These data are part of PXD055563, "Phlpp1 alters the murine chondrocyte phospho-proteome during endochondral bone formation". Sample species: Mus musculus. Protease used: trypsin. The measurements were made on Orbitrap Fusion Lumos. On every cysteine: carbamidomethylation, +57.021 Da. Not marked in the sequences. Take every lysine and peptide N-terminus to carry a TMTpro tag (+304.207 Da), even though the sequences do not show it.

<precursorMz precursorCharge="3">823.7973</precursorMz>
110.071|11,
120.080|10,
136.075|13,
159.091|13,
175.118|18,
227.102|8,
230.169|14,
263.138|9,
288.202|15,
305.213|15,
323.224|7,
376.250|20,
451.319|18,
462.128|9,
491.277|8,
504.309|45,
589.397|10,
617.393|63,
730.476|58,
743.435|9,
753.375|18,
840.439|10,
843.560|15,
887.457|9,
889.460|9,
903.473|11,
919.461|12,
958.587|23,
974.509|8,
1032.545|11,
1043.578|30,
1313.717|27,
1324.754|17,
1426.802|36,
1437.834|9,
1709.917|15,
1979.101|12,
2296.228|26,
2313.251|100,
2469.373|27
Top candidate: GELRPADLPAIISTWQELR (99%)
Molecular formula: C105[13C]7H182N28[15N]2O32
Calculated mass: 2468.3712 Da
Precursor mass error: -0.5 ppm
Share of listed intensity explained: 34%
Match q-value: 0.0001
Protein: Serine--tRNA ligase, mitochondrial (Sars2, Q9JJL8)
Organism: Mus musculus
Interpreted peaks:
ion	m/z
imm. W	159.091
y1	175.118
y2	288.202
cleaved tag	305.213
b2	491.277
b4-17	743.435
y7	919.461
y8	1032.545
b7	1043.578
y11	1313.717
b10	1324.754
y12	1426.802
b11	1437.834
y15	1709.917
y17	1979.101
prec	2469.373